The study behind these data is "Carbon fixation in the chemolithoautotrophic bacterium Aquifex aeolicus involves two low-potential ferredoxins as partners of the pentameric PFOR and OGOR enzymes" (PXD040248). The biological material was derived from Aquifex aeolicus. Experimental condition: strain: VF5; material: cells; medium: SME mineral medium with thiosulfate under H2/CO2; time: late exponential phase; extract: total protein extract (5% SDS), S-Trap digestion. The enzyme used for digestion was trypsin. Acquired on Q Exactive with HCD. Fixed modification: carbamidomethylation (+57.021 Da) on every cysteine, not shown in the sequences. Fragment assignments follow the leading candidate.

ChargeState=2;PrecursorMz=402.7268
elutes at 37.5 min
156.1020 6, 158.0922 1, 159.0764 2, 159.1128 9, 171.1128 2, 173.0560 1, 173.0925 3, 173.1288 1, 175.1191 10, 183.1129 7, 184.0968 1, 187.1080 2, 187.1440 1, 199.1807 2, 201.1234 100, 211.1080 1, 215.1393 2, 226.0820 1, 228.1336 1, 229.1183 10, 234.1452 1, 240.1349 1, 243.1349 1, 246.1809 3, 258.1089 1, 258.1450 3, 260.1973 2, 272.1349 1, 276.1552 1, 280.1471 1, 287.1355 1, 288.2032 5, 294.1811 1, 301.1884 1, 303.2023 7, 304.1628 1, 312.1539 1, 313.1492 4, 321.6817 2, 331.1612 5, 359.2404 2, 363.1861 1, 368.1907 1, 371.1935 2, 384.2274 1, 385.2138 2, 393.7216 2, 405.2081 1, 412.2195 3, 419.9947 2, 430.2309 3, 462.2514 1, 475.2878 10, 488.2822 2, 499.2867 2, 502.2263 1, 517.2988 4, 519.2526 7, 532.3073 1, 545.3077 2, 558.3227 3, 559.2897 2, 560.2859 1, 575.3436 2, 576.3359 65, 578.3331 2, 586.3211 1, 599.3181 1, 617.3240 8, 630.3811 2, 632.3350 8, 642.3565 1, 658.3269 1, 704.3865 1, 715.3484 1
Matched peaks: 159.0764 int TG, 173.0925 int TA, 187.1440 int IT-CO, 201.1234 a2, 211.1080 b2-H2O, 215.1393 int IT, 229.1183 b2, 240.1349 int TGV-H2O, 246.1809 y2, 258.1450 int TGV, 303.2023 y3, 312.1539 b3-H2O, 331.1612 int TATG, 393.7216 p-H2O++, 475.2878 y5, 558.3227 y6-H2O, 576.3359 y6
First choice: DITATGVK (probable, 85%); or another sequence or form (unlikely, 15%)
PTMs: none
Molecular formula: C34H61N9O13
Theoretical neutral mass: 803.4389 Da
Precursor error: +0.2 ppm
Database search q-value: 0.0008
Protein: DUF505 domain-containing protein (aq_752, O66955)
Residues: 435-442
Species: Aquifex aeolicus
Neutral mass: 803.439 Da
Residues whose order the peaks leave open: D1-I2, A4-T5, V7-K8